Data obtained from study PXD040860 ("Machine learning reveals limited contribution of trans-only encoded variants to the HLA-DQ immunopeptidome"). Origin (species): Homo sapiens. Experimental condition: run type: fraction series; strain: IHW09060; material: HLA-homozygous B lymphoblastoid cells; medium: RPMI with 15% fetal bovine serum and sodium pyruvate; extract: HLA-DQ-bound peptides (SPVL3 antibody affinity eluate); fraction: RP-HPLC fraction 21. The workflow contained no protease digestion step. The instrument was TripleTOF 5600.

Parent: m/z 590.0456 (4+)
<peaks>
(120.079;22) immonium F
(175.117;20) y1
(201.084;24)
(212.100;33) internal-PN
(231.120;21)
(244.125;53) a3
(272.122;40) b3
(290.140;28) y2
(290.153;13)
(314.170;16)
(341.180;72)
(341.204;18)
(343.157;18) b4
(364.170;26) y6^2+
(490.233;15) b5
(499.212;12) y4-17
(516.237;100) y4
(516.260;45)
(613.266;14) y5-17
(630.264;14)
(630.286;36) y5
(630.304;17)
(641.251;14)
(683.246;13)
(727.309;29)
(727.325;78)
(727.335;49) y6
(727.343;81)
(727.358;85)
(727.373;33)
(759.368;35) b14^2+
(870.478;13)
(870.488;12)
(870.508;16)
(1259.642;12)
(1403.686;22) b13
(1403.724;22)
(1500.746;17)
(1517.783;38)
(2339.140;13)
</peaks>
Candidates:
1. GDVAFVKHSTVFDNLPNPEDR, probability 0.99
Modified residues: none | Error: +3.6 ppm | Bond coverage: 10 of 20 | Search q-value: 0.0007 | Protein: Serotransferrin (TF, Q29443) | Residues whose order the peaks leave open: G1-V3, V6-D13, P18-E19